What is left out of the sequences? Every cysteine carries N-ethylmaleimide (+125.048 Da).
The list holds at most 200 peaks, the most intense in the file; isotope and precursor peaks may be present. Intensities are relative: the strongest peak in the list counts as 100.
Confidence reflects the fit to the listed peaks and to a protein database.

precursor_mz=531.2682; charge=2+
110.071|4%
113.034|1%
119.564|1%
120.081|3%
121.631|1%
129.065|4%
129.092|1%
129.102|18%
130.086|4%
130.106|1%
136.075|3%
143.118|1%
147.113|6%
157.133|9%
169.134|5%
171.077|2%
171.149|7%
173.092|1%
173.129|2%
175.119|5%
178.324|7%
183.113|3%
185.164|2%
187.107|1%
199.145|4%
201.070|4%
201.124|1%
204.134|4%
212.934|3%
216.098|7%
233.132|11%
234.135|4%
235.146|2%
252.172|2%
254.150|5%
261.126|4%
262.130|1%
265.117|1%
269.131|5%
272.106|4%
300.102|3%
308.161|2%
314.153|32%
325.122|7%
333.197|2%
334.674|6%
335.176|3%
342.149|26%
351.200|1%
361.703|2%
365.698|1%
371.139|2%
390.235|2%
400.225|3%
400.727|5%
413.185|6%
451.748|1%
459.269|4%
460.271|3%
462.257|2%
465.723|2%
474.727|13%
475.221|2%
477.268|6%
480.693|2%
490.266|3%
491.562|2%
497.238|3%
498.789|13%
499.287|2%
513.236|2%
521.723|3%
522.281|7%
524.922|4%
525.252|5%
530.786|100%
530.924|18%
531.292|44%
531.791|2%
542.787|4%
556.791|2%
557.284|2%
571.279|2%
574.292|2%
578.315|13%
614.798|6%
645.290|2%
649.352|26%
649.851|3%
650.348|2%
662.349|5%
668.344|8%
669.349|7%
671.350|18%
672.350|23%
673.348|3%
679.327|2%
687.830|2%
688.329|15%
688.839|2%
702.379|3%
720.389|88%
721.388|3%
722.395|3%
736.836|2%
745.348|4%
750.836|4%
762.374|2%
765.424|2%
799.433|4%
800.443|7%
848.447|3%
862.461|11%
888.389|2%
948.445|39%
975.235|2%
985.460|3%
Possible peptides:
1) LCAATSSGVK [99%]
Modified residues: only the fixed ones | Explained intensity: 36% | Cleavages seen: 7 of 9 | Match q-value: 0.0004 | Observed mass: 1060.522 Da | Cleavage: one end was not made by the enzyme
Explained peaks: 129.102 y1-H2O, 130.086 y1-NH3, 130.106 y1-H2O isotope, 147.113 y1, 173.092 int(AT), 272.106 int(CA-CO), 300.102 int(CA), 314.153 a2, 342.149 b2, 371.139 int(CAA), 390.235 y4, 413.185 b3, 465.723 y9-H2O²⁺, 474.727 y9²⁺, 477.268 y5, 578.315 y6, 649.352 y7, 702.379 y8-H2O, 720.389 y8, 721.388 y8 isotope, 948.445 y9

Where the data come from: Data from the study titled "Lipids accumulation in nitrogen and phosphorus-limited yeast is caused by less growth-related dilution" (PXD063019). Species in the dataset: Yarrowia lipolytica and Rhodotorula toruloides. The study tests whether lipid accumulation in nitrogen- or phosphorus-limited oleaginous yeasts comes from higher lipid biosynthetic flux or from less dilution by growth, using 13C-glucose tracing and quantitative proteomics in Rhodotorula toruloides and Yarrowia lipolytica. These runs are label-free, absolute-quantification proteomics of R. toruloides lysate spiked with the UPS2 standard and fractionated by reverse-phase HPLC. Experimental condition: strain: IFO0880; material: cells; method: label-free data-dependent acquisition, Orbitrap Fusion Lumos. Protease: trypsin. Fragmentation by HCD.